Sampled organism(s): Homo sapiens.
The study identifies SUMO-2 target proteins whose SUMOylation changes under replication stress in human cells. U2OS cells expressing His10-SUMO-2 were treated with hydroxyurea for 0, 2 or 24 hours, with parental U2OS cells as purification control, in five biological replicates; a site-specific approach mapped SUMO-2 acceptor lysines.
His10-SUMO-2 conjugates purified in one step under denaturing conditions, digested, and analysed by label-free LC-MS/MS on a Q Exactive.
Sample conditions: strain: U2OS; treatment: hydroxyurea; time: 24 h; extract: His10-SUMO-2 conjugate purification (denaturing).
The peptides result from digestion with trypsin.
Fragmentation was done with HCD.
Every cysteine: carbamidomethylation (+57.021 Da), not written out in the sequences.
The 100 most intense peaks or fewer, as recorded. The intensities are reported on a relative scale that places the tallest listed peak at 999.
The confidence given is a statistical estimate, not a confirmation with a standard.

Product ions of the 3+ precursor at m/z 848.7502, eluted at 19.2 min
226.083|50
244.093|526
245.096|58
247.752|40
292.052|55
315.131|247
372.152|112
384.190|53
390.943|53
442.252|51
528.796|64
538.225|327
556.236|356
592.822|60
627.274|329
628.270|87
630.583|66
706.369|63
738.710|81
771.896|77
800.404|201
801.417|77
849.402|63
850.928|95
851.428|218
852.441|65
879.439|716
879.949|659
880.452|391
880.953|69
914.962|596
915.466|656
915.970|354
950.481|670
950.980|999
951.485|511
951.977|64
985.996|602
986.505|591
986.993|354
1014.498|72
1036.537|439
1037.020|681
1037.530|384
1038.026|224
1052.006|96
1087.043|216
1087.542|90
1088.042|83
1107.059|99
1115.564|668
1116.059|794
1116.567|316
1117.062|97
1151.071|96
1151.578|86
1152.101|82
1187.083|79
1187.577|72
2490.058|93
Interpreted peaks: 226.083 (b2-H2O), 244.093 (b2), 245.096 (b2+i), 315.131 (b3), 372.152 (b4), 528.796 (y8^2), 556.236 (b6-H2O), 592.822 (y9^2), 627.274 (b7-H2O), 706.369 (y5), 771.896 (y13^2), 800.404 (y14^2), 850.928 (y15^2), 879.439 (y16^2), 879.949 (y16^2+i), 880.452 (y16^2+2i), 880.953 (y16^2+3i), 914.962 (y17^2), 915.466 (y17^2+i), 915.970 (y17^2+2i), 950.481 (y18^2), 950.980 (y18^2+i), 951.485 (y18^2+2i), 985.996 (y19^2), 986.505 (y19^2+i), 1036.537 (y20^2), 1087.043 (y21^2), 1087.542 (y21^2+i), 1088.042 (y21^2+2i), 1107.059 (y22-NH3^2), 1115.564 (y22^2), 1116.059 (y22^2+i), 1116.567 (y22^2+2i), 1117.062 (y22^2+3i), 1151.071 (y23^2), 1151.578 (y23^2+i)
Interpretation: [Carbamyl]-EAAGTTAAAGTGGATEQPPRHREHK
Match confidence: secure
Monoisotopic mass: 2543.2225 Da | Precursor error: +2.5 ppm | Source protein: U4/U6.U5 tri-snRNP-associated protein 1 (SART1, O43290) | Protein's organism: Homo sapiens